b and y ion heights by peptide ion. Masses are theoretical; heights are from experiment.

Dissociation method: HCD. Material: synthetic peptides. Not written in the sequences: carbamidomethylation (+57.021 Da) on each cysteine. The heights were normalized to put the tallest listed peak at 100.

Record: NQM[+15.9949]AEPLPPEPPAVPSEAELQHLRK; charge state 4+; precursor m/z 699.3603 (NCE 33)
147.113 14 y1
243.109 10 b2
390.144 15 b3
397.753 3 y6++
416.298 5 y3
461.181 16 b4
462.275 4 y7++
497.793 8 y8++
525.626 4 y14+++
553.357 13 y4
557.977 40 y15+++
562.315 5 y9++
590.224 40 b5
605.831 3 y10++
633.343 4 y17+++
654.357 41 y11++
665.693 80 y18+++
681.415 15 y5
687.277 10 b6
703.891 5 y12++
787.936 23 y14++
794.500 9 y6
800.361 36 b7
836.462 100 y15++
923.542 7 y7
949.510 7 y17++
994.579 8 y8
998.037 14 y18++
1210.654 6 y10
1307.707 46 y11

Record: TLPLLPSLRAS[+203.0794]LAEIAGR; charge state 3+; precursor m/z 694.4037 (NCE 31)
215.139 9 b2
312.192 2 b3
416.262 2 y4
425.276 2 b4
538.360 2 b5
723.899 1 y12++
772.426 100 y13++
828.968 35 y14++
885.510 11 y15++
934.036 72 y16++

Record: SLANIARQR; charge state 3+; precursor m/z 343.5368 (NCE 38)
175.119 48 y1
201.123 12 b2
230.143 2 y3++
265.662 7 y4++
303.178 21 y2
322.204 11 y5++
379.225 23 y6++
414.744 100 y7++
459.279 2 y3
471.286 13 y8++
530.316 10 y4
643.400 4 y5
757.443 2 y6

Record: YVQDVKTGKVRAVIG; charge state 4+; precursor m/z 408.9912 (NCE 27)
189.123 44 y2
263.139 93 b2
343.557 2 y10+++
371.750 4 y7++
376.580 65 y11+++
391.198 15 b3
414.922 6 y12+++
449.258 11 b12+++
450.785 43 y9++
457.609 52 y13+++
482.281 100 b13+++
490.631 96 y14+++
506.225 41 b4
514.832 37 y10++
515.330 26 y5
519.975 7 b14+++
564.367 24 y11++
614.398 15 y6
621.880 93 y12++
673.383 6 b12++
685.909 50 y13++
722.917 22 b13++
799.515 7 y8
900.562 7 y9

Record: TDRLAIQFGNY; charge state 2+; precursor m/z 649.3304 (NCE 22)
182.081 87 y1
217.082 27 b2
296.124 35 y2
353.146 29 y3
473.261 8 b8++
500.214 39 y4
501.772 47 b9++
557.304 14 b5
558.793 87 b10++
628.273 26 y5
670.388 40 b6
798.447 54 b7
945.515 49 b8
1002.537 100 b9
1116.580 73 b10

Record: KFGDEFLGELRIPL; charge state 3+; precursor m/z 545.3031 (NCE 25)
229.155 100 y2
276.171 1 b2
306.216 4 y5++
342.239 8 y3
362.669 6 b6++
370.737 3 y6++
399.248 23 y7++
419.211 10 b7++
447.721 5 b8++
448.219 4 b4
455.790 15 y8++
498.340 19 y4
512.243 4 b9++
577.262 18 b5
611.424 34 y5
646.835 29 b11++
703.377 96 b12++
724.330 81 b6
740.466 14 y6
797.488 72 y7
837.414 16 b7
894.436 6 b8
910.572 4 y8
1023.478 4 b9

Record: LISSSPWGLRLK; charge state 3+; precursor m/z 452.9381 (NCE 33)
147.113 4 y1
227.175 14 b2
260.197 3 y2
314.207 1 b3
386.745 7 y6++
416.298 7 y3
435.271 100 y7++
478.787 30 y8++
522.303 7 y9++
529.382 7 y4
565.819 38 y10++
586.404 62 y5
622.362 7 y11++
772.483 38 y6
869.536 50 y7
956.568 10 y8
1043.600 4 y9
1130.632 3 y10

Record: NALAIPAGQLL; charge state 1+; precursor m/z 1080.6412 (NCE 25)
299.171 5 b3
370.208 22 b4
483.293 11 b5
580.345 4 b6
598.356 100 y6
651.382 2 b7
708.404 2 b8
711.440 10 y7
782.477 2 y8
836.462 6 b9
949.547 7 b10

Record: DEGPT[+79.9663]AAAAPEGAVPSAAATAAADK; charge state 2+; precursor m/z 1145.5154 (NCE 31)
262.140 5 y2
475.251 5 y5
576.299 8 y6
647.336 7 y7
651.202 8 b6
718.373 7 y8
722.239 5 b7
789.410 7 y9
793.276 10 b8
973.495 92 y11
1072.563 14 y12
1143.600 6 y13
1200.622 13 y14
1426.717 100 y16
1497.754 28 y17
1568.792 23 y18
1639.829 10 y19

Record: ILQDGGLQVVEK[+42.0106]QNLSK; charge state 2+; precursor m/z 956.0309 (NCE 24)
147.113 6 y1
227.175 12 b2
234.145 30 y2
347.229 7 y3
355.234 17 b3
461.272 17 y4
470.261 20 b4
527.282 6 b5
584.304 17 b6
589.330 24 y5
697.388 28 b7
759.436 36 y6
825.446 26 b8
842.947 71 y15++
888.479 81 y7
899.489 21 y16++
924.515 38 b9
987.547 100 y8
1023.583 20 b10
1086.615 56 y9
1152.626 14 b11
1214.674 73 y10
1327.758 17 y11
1384.779 18 y12
1441.801 33 y13
1450.790 6 b13
1556.828 39 y14

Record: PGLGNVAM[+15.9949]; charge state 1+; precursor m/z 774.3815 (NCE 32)
155.081 37 b2
166.053 48 y1
237.090 100 y2
268.166 46 b3
325.187 25 b4
336.159 25 y3
439.230 60 b5
450.202 13 y4
507.223 15 y5
538.298 87 b6
609.336 25 b7

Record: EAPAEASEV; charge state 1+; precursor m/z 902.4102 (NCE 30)
201.087 14 b2
298.140 92 b3
369.177 100 b4
498.219 20 b5
569.257 15 b6
702.330 56 y7

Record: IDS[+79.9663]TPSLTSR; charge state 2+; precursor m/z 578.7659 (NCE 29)
175.119 8 y1
229.118 18 b2
262.151 4 y2
330.687 16 y6++
363.199 8 y3
396.117 3 b3
476.283 4 y4
563.315 9 y5
660.367 100 y6
761.415 9 y7
928.414 9 y8
982.413 3 b9
1043.441 7 y9

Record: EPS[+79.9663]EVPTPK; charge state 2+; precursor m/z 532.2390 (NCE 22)
147.113 3 y1
244.166 37 y2
345.213 10 y3
419.191 1 y7++
442.266 100 y4
467.718 4 y8++
541.334 20 y5
622.212 2 b5
670.377 2 y6
837.375 5 y7